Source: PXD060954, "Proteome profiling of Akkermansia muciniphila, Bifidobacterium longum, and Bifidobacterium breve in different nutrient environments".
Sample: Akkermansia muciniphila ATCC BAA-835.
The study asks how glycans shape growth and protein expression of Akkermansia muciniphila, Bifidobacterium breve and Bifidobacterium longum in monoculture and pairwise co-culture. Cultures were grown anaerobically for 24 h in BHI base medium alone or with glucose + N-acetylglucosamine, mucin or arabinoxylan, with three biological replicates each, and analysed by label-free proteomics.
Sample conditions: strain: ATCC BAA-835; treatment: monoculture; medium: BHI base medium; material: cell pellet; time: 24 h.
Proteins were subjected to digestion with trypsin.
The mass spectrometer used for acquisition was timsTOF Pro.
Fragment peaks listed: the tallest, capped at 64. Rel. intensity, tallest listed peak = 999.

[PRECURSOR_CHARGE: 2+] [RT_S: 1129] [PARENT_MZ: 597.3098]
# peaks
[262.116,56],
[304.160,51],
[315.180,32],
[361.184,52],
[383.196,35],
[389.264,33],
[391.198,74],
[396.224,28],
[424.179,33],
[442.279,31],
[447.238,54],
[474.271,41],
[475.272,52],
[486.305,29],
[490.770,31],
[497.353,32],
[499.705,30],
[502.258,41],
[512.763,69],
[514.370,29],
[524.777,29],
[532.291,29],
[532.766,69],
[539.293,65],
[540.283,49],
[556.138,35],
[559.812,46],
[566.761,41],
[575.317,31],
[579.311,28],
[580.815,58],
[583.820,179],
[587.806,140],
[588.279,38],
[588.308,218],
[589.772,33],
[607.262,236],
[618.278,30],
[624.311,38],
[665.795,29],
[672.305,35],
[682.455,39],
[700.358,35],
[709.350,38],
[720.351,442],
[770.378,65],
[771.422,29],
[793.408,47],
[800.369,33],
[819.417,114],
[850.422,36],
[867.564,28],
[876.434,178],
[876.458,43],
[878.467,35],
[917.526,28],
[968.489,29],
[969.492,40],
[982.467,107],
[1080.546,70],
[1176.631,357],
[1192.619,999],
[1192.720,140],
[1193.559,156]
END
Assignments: 391.198: y3 +DTR; 607.262: y5 +DT; 720.351: y6 +L; 819.417: y7 +V; 876.434: y8 +G; 1080.546: y10 +GF; 474.271: b5; 588.308: prec-H2O^2+; 262.116: int(GFG); 361.184: int(GFGV)
Possible identities: {"IGFGVLDTDTR": "99%"}
Matched intensity: 28%
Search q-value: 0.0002
Protein: Phosphodiesterase, MJ0936 family (Amuc_0099, B2ULQ0)
Protein positions: 147-157
Taxon: Akkermansia muciniphila
Order taken from the database: G2-F3, D7-T8, D9-R11